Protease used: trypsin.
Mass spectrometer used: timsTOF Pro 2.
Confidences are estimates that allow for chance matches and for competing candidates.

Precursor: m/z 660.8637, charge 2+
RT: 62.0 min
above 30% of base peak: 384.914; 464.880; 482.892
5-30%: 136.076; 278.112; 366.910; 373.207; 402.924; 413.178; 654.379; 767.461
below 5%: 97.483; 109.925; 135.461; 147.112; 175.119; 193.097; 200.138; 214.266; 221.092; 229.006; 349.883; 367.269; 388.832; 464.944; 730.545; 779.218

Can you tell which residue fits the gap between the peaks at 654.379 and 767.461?
With a residue mass of 113.084, leucine or isoleucine (L/I) matches the gap of 113.082.

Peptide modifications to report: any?
No.

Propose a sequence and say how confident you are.
YGGYIIPAIPEK
How sure: confident
Other possibilities: nothing close

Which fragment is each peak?
147.112 y1 +K
373.207 y3 +PE
654.379 y6 +PAI
767.461 y7 +I
221.092 b2 +YG
278.112 b3 +G
193.097 a2
136.076 Imm-Y

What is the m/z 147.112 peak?
The ion observed at m/z 147.112 is y1. It represents the last residue (K), charge 1+.

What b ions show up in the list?
b2 and b3.

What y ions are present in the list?
y1, y3, y6 and y7.

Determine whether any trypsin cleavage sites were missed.
No missed cleavages.